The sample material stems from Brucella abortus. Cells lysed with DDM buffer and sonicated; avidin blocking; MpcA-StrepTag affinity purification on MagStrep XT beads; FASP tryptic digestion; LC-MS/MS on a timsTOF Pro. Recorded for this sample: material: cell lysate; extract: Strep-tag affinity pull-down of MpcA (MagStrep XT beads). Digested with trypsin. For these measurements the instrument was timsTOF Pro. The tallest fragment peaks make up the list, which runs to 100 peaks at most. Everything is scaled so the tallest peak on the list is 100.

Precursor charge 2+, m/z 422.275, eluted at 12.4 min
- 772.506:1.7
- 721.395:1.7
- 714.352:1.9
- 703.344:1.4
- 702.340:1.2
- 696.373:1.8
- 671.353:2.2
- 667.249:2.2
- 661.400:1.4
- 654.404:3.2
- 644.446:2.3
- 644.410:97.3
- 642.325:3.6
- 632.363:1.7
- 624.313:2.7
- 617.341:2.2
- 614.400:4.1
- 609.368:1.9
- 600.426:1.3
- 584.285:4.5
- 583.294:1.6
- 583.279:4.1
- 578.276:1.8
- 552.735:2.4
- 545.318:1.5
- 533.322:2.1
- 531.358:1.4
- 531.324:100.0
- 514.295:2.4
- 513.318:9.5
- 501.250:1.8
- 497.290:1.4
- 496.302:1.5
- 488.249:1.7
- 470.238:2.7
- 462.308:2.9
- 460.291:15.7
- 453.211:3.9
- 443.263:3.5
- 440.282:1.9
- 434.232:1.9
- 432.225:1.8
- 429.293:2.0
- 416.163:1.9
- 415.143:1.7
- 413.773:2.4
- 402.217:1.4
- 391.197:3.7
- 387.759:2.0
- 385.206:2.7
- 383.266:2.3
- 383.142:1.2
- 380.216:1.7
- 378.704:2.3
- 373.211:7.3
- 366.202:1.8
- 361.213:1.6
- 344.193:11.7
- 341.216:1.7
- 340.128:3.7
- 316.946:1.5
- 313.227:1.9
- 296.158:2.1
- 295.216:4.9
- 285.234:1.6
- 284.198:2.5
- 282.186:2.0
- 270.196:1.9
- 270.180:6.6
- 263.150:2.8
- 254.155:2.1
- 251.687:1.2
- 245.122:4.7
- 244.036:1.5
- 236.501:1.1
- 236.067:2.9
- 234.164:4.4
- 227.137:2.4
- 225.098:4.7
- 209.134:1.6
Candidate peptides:
1. AKIAVVSR (prob. 0.99)
Mods: none
Formula: C37H70N12O10
Matched intensity: 64%
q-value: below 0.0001
Organism: Brucella abortus
Ion assignments:
245.122  y2-NH3
270.180  internal AVV
284.198  internal IAV
295.216  b3-H2O
313.227  b3
344.193  y3-NH3
361.213  y3
383.266  internal IAVV
443.263  y4-NH3
460.291  y4
513.318  y5-H2O
514.295  y5-NH3
531.324  y5
644.410  y6
772.506  y7